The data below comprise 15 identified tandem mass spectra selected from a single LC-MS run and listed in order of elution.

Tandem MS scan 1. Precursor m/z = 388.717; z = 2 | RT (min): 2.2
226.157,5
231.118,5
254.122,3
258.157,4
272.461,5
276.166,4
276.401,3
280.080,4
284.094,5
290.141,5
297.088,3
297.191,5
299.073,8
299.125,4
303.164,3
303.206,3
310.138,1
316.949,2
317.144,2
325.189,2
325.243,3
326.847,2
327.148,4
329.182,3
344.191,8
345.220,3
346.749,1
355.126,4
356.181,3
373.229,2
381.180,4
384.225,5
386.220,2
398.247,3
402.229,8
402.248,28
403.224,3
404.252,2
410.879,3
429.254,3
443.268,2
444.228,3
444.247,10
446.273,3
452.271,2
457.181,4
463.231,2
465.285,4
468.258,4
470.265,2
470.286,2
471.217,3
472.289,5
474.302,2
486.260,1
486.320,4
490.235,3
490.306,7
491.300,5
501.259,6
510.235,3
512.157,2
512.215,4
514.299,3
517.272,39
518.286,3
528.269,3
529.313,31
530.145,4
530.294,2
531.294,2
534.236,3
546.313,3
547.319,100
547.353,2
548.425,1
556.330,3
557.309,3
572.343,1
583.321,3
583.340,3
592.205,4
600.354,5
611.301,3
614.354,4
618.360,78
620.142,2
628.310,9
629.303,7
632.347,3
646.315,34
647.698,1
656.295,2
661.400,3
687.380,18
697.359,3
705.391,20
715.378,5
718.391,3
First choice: ASAGTITR
Posterior probability: 0.99
Other candidates: none close
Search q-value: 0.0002
Stretches of unproven order: T5-I6, T7-R8
Explained peaks:
258.157 y2-H2O
276.166 y2
317.144 int. SAGT
344.191 y7-H2O++
472.289 y4-H2O
490.306 y4
501.259 b6
529.313 y5-H2O
530.294 y5-NH3
547.319 y5
600.354 y6-H2O
618.360 y6
687.380 y7-H2O
705.391 y7

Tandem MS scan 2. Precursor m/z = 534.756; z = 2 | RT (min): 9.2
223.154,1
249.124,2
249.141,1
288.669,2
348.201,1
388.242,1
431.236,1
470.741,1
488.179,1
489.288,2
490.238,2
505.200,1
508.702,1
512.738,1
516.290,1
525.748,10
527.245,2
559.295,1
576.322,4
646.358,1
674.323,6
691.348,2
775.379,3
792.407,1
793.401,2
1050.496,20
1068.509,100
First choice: EFTDSTGRR
Posterior probability: 0.99
Other candidates: none close
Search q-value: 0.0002
Stretches of unproven order: E1-F2, G7-R9
Explained peaks:
249.124 a2
288.669 y5++
388.242 y3
489.288 y4
525.748 p-H2O++
559.295 y5-NH3
576.322 y5
674.323 y6-NH3
691.348 y6
775.379 y7-NH3
792.407 y7
1068.509 p

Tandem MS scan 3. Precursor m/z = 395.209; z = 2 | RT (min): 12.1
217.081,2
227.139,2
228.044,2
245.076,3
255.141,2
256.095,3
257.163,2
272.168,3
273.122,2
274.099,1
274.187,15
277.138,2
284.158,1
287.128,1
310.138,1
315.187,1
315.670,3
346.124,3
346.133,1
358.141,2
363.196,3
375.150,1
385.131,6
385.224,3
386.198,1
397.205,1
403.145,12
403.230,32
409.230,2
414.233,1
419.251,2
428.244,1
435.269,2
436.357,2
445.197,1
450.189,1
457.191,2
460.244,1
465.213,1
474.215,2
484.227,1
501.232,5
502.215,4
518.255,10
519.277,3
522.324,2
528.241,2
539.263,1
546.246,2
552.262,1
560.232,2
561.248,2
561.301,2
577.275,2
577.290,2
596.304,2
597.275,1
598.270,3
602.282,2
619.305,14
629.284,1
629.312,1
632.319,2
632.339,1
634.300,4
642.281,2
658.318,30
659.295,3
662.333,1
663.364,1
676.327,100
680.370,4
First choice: LGTDEVR
Posterior probability: 0.99
Other candidates: none close
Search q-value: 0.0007
Stretches of unproven order: V6-R7
Explained peaks:
217.081 int. TD
245.076 int. DE
257.163 y2-NH3
274.187 y2
346.124 int. TDE
403.145 int. GTDE
403.230 y3
501.232 y4-NH3
518.255 y4
602.282 y5-NH3
619.305 y5
658.318 y6-H2O
659.295 y6-NH3
676.327 y6

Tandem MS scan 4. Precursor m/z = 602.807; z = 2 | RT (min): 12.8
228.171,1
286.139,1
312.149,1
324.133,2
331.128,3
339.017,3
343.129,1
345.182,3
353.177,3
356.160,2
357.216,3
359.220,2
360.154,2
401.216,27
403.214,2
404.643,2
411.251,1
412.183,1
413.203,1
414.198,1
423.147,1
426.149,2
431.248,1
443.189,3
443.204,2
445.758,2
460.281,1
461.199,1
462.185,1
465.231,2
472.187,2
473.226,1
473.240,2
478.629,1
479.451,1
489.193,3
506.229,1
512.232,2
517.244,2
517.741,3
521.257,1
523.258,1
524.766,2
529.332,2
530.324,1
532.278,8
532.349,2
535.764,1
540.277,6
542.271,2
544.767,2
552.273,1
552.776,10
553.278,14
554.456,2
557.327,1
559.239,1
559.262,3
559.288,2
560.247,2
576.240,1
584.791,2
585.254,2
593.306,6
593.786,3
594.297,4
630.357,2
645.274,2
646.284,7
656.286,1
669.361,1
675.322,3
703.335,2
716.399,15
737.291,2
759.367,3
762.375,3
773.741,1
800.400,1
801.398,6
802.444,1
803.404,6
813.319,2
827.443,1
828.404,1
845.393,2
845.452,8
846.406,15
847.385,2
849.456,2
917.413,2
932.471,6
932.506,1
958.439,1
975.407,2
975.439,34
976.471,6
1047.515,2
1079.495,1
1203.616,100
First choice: SANSELATANAR
Posterior probability: 0.90
Other candidates: none close
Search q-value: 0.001
Stretches of unproven order: A2-N3, L6-A7, T8-A9, N10-R12
Explained peaks:
343.129 b4-NH3
360.154 b4
461.199 a5
489.193 b5
532.278 y5
559.288 y11++
585.254 b6-NH3
593.786 p-H2O++
594.297 p-NH3++
656.286 b7-NH3
716.399 y7
827.443 y8-H2O
828.404 y8-NH3
845.393 b9
845.452 y8
932.471 y9

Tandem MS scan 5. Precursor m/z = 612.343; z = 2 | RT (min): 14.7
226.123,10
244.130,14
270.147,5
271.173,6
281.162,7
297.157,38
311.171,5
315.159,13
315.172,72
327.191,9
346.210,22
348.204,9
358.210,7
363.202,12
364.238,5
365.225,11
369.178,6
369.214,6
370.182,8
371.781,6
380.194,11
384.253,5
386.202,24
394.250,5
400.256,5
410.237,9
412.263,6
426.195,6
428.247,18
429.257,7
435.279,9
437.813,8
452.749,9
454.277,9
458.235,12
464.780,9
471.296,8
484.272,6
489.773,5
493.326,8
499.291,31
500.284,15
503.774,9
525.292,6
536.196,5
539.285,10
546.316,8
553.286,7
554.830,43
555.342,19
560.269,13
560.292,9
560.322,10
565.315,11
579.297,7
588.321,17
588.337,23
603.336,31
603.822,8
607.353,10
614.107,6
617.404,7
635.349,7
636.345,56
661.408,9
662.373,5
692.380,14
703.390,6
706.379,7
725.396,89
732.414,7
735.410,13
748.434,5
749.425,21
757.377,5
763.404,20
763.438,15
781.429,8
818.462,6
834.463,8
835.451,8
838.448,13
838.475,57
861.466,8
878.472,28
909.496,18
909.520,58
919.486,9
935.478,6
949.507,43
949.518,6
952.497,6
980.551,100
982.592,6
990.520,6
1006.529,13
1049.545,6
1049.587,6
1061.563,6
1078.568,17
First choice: DKAALHLEAGAK
Posterior probability: 0.99
Other candidates: none close
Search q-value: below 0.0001
Stretches of unproven order: none
Explained peaks:
244.130 b2
297.157 b3-H2O
315.172 b3
346.210 y4
358.210 a4
363.202 y7++
364.238 int. LHL
369.178 b4-NH3
380.194 int. HLE
386.202 b4
471.296 a5
499.291 b5
503.774 b10++
539.285 b11++
546.316 y11-NH3++
554.830 y11++
588.337 y6
603.336 p-H2O++
603.822 p-NH3++
636.345 b6
725.396 y7
732.414 b7-NH3
749.425 b7
838.475 y8
878.472 b8
909.520 y9
949.507 b9
980.551 y10
1006.529 b10

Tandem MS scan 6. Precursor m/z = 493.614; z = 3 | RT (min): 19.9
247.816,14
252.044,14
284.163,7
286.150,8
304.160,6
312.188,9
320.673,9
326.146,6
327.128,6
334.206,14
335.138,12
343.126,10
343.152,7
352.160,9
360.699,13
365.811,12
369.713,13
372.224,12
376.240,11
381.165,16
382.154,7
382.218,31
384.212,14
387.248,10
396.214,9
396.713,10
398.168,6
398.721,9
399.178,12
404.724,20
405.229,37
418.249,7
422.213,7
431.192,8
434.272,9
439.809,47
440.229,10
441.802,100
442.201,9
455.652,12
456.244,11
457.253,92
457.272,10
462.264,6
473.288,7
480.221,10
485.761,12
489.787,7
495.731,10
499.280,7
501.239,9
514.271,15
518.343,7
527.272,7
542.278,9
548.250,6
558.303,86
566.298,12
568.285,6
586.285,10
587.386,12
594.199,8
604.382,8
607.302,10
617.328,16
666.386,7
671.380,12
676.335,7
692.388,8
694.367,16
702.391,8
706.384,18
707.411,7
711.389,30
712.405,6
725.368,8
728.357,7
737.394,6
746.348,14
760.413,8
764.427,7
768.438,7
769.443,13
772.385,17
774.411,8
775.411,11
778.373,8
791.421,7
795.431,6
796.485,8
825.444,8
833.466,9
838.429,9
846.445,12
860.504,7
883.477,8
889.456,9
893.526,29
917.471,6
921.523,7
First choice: ALKHFNPITPGQR
Posterior probability: 0.90
Other candidates: none close
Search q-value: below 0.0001
Stretches of unproven order: A1-N6, P10-R13
Explained peaks:
286.150 y2-NH3
312.188 int. PIT
396.214 b7-NH3++
399.178 int. HFN
404.724 b7++
440.229 y4-NH3
457.253 y4
527.272 int. KHFN
558.303 y5
671.380 y6
694.367 b6-NH3
711.389 b6
768.438 y7
791.421 b7-NH3
893.526 a8
921.523 b8

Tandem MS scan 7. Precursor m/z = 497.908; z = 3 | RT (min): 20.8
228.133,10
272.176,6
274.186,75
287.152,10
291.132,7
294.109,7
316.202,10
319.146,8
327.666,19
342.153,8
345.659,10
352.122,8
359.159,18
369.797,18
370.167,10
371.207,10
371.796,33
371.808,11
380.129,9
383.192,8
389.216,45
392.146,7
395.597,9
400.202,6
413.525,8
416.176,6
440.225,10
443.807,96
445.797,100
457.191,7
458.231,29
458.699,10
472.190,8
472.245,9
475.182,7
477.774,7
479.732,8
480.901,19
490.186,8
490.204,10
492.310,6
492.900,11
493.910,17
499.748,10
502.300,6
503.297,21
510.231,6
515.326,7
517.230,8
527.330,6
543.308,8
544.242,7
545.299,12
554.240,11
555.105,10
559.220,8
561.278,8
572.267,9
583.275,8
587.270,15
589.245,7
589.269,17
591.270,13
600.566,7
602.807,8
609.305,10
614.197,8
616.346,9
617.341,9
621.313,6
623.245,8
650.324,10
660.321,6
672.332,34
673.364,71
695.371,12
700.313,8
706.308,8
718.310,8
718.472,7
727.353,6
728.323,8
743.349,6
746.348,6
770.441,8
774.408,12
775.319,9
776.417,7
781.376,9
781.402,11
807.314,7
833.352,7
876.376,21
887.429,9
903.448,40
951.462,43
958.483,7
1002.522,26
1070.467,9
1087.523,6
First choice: MDDKVETGNIDVR
Posterior probability: 0.99
Other candidates: none close
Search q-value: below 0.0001
Stretches of unproven order: M1-K4, V12-R13
Explained peaks:
274.186 y2
359.159 int. DDK
371.207 y3-H2O
389.216 y3
472.190 b4-H2O
490.204 b4
502.300 y4
589.269 b5
616.346 y5
672.332 y12-NH3++
673.364 y6
718.310 b6
774.408 y7
876.376 b8
903.448 y8
1002.522 y9

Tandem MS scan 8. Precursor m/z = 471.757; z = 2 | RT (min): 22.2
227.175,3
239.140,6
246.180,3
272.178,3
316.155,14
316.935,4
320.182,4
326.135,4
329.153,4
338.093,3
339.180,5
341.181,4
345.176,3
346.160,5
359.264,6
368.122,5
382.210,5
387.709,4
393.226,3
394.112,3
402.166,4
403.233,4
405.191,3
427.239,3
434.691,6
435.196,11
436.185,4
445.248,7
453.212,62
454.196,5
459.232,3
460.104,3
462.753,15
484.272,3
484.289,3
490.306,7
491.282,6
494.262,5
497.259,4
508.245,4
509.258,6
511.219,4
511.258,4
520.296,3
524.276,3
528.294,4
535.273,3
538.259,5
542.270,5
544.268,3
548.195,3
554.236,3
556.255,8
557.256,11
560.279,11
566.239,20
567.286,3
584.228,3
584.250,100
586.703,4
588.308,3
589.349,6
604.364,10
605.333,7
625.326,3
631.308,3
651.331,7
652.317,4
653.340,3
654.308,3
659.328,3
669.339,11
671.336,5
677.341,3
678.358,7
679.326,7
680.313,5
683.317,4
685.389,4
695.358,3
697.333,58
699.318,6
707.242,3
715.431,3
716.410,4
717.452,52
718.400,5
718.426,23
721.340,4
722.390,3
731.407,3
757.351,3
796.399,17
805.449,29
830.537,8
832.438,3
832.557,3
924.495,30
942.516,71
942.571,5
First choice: HSLDMIVK
Posterior probability: 0.99
Other candidates: none close
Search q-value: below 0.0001
Stretches of unproven order: none
Explained peaks:
246.180 y2
359.264 y3
403.233 y7++
435.196 b4-H2O
453.212 b4
462.753 p-H2O++
490.306 y4
556.255 a5
566.239 b5-H2O
584.250 b5
588.308 y5-NH3
605.333 y5
669.339 a6
679.326 b6-H2O
697.333 b6
718.426 y6
796.399 b7
805.449 y7
Likely co-fragmented peptide: IILITDKK, 2+, precursor 472.31. Ions: b2 227.175, y4 491.282, y5 604.364, y6 717.452, y7 830.537

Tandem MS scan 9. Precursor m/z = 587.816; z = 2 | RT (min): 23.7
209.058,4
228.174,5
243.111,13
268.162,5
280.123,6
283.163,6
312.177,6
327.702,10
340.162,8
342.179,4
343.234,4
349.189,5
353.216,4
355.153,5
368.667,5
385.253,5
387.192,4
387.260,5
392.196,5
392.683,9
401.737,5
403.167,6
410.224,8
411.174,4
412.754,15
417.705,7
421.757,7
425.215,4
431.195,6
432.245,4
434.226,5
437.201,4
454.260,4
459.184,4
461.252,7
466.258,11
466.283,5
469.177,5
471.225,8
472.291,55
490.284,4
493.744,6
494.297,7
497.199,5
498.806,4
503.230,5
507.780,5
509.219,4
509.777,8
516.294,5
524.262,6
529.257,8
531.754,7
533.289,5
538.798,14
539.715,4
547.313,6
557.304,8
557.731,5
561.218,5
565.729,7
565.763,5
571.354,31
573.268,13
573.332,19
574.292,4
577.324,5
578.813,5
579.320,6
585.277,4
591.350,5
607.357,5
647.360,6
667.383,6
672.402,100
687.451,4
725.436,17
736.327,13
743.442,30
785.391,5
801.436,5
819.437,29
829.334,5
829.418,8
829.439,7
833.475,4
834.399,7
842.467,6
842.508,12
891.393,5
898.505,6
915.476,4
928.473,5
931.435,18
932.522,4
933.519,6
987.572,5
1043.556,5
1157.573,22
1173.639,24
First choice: NQIM[Oxidation]VLQGQK
Posterior probability: 0.90
Other candidates: none close
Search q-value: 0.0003
Stretches of unproven order: N1-Q2, L6-K10
Explained peaks:
243.111 b2
410.224 y7++
503.230 b4
573.332 y5
578.813 p-H2O++
579.320 p-H2O++ iso1
585.277 b5-NH3
672.402 y6
819.437 y7
932.522 y8
1043.556 y9-NH3

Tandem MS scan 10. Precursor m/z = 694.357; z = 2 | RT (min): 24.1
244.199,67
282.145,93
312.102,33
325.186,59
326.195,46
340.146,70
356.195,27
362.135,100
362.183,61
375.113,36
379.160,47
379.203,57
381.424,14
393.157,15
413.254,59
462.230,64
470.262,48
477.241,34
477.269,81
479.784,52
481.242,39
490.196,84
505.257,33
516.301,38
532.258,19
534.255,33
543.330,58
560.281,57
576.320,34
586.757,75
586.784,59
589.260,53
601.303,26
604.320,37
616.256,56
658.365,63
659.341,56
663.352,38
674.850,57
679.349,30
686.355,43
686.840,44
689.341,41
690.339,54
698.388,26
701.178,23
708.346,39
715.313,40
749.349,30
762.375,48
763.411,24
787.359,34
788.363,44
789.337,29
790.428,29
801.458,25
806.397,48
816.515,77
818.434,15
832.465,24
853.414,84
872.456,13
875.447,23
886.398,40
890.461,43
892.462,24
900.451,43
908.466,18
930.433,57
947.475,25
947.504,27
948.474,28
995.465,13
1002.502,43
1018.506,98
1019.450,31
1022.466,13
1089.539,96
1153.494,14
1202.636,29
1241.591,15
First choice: NALAAGQASQPFGR
Posterior probability: 0.98
Other candidates: none close
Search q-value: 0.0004
Stretches of unproven order: N1-A2, A8-S9, Q10-P11, F12-R14
Explained peaks:
282.145 b3-NH3
362.183 y3-NH3
379.203 y3
481.242 b6-NH3
604.320 y5
679.349 b8-H2O
762.375 y7
890.461 y8
930.433 y9-NH3
947.475 y9
948.474 y9 iso1
1018.506 y10
1089.539 y11
1202.636 y12

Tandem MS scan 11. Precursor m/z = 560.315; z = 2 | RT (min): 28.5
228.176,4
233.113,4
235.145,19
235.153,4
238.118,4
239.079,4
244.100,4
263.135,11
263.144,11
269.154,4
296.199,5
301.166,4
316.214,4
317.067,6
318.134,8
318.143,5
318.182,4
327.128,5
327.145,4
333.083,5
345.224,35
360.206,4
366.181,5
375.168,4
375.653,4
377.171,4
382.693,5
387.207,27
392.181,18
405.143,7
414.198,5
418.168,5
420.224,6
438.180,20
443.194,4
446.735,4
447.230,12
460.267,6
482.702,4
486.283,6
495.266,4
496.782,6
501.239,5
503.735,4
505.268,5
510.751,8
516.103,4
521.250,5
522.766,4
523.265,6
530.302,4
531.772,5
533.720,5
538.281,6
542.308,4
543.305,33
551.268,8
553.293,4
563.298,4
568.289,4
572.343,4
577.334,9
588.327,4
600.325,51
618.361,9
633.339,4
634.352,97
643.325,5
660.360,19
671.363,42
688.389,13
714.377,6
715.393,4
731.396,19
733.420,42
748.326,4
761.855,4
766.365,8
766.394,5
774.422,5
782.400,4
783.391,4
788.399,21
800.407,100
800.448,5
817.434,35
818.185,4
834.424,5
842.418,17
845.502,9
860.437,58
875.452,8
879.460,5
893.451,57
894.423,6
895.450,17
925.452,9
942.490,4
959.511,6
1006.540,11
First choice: IIC[Carbamidomethyl]VGTTSLR
Posterior probability: 0.99
Other candidates: none close
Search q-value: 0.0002
Stretches of unproven order: T6-R10
Explained peaks:
387.207 b3
447.230 y8++
486.283 b4
495.266 y9-NH3++
543.305 b5
577.334 y5
634.352 y6
733.420 y7
875.452 y8-H2O
893.451 y8
1006.540 y9

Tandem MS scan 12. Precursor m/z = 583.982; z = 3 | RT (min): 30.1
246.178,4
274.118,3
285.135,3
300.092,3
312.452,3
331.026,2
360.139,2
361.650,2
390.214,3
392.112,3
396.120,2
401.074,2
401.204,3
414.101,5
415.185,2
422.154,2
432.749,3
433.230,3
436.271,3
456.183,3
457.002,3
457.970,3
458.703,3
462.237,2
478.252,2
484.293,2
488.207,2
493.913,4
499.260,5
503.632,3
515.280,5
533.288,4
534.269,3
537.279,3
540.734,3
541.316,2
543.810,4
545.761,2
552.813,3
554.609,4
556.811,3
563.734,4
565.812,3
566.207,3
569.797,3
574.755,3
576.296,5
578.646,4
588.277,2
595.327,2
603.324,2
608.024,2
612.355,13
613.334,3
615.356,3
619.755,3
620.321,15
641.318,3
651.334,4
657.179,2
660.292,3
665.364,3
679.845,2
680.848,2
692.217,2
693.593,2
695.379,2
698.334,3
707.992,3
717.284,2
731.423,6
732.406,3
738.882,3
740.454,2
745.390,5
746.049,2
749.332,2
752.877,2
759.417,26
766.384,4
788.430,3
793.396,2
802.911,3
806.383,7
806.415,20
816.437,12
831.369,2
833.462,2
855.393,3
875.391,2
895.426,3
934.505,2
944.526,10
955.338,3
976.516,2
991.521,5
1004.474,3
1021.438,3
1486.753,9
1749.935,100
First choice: AGDRVLFGKWSGTEVK
Posterior probability: 0.99
Other candidates: none close
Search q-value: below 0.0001
Stretches of unproven order: A1-V5, G12-E14, V15-K16
Explained peaks:
246.178 y2
499.260 b5
515.280 y5-H2O
533.288 y5
556.811 b10-H2O++
565.812 b10++
569.797 y10++
595.327 b6-NH3
612.355 b6
620.321 y6
679.845 b13-NH3++
731.423 a7
752.877 b14++
759.417 b7
793.396 b15-H2O++
802.911 y14-NH3++
806.415 y7
816.437 b8
934.505 y8
944.526 b9
991.521 y9
1486.753 b14-H2O
1749.935 p

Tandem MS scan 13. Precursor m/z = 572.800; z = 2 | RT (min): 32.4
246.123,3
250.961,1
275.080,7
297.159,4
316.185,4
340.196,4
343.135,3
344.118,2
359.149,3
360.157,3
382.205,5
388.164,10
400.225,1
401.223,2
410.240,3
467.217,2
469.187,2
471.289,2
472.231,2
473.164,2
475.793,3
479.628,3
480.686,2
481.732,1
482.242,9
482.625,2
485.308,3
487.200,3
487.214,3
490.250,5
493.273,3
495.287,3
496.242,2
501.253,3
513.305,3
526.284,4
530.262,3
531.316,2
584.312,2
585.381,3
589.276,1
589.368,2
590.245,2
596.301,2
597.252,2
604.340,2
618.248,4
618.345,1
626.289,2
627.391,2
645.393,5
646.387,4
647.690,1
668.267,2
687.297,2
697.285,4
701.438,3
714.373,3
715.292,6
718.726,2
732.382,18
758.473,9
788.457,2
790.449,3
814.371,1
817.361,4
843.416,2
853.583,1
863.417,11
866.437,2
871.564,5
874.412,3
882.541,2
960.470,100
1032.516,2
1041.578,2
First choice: LAPMELDEVK
Posterior probability: 0.90
Other candidates: none close
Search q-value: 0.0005
Stretches of unproven order: L1-A2, E5-L6, D7-K10
Explained peaks:
472.231 y4-H2O
487.200 int. ELDE
490.250 y4
714.373 y6-H2O
715.292 int. PMELDE
732.382 y6
863.417 y7
960.470 y8
Likely co-fragmented peptide: NC[Carbamidomethyl]LIGAGTLVK, 2+, precursor 573.32. Ions: b2 275.080, b3 388.164, y7 645.393, y8 758.473, y9 871.564

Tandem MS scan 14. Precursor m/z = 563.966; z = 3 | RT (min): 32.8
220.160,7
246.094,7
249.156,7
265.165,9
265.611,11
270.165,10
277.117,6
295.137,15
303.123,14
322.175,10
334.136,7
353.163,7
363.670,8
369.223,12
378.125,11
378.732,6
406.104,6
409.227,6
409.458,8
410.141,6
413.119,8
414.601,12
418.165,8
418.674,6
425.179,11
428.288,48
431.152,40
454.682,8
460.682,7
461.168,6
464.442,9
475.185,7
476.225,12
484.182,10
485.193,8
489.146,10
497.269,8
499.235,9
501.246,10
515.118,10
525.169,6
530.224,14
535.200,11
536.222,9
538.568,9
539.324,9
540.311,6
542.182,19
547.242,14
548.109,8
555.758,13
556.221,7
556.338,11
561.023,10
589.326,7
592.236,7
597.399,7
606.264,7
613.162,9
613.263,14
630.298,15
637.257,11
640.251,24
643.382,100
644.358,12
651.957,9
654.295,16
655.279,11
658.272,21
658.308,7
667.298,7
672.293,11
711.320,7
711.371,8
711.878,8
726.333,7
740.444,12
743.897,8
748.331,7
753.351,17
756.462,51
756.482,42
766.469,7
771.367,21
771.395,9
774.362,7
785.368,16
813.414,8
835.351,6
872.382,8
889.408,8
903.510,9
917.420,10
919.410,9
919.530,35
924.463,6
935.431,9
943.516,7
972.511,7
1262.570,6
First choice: VSGGNDQLYLSQPLAK
Posterior probability: 0.90
Other candidates: none close
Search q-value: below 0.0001
Stretches of unproven order: V1-D6, P13-K16
Explained peaks:
270.165 y5-NH3++
378.732 y7++
428.288 y4
530.224 b6
539.324 y5-NH3
556.338 y5
643.382 y6
658.272 b7
753.351 b8-H2O
756.462 y7
771.367 b8
919.530 y8

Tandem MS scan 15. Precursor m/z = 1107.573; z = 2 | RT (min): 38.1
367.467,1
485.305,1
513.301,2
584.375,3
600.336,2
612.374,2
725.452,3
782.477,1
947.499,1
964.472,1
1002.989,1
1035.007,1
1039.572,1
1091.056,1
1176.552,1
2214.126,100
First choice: GKDVIVLGAGEPDFDTPENIK
Posterior probability: 0.90
Other candidates: none close
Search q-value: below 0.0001
Stretches of unproven order: G1-I5, A9-E11, P12-T16, P17-K21
Explained peaks:
485.305 a5
513.301 b5
584.375 a6
600.336 y5
612.374 b6
725.452 b7
782.477 b8
1039.572 b11
2214.126 p

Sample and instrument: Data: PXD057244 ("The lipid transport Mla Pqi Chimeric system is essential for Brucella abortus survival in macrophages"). The sample is from Brucella abortus. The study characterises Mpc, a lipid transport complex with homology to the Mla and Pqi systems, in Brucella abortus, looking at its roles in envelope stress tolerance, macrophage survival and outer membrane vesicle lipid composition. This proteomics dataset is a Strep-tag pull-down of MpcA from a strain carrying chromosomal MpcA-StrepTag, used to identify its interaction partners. Sample conditions: material: cell lysate; extract: Strep-tag affinity pull-down of MpcA (MagStrep XT beads). Proteins were digested with trypsin. The peptides were measured on timsTOF Pro.